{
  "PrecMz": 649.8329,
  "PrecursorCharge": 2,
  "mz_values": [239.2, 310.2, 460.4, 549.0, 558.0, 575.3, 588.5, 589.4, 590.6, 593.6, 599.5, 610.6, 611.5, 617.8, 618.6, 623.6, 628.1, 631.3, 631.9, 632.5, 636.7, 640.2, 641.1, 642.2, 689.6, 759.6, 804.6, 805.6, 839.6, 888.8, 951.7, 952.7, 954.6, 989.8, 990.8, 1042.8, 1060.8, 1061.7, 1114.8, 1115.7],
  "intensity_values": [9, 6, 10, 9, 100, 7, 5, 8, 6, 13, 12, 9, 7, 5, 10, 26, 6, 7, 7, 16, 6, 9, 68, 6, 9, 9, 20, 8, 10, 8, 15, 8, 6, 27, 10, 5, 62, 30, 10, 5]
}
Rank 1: THATEALDLAEK
Match probability: 0.99
Competing matches: none
Explained intensity: 45% | Bond coverage: 7 of 11 | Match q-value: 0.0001 | Source protein: etheroleic acid synthase (SELMODRAFT_88954, D8RA26)
Assignments:
b2	239.2
b3	310.2
y4	460.4
y11(2+)	599.5
precursor-H2O(2+)	641.1
y7	759.6
b8	839.6
y8	888.8
b9	952.7
y9	989.8
y9 M+1	990.8
y10-H2O	1042.8
y10	1060.8
y10 M+1	1061.7

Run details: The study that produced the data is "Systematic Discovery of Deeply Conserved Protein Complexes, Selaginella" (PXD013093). This one is from Selaginella moellendorffii. Experimental condition: run type: fraction series; material: green tissue; extract: native protein extract, size exclusion chromatography; fraction: SEC fraction 20. Cleaved with trypsin. MS used: Orbitrap Fusion Lumos. Fragments were measured at unit resolution, so match them within 0.5 m/z.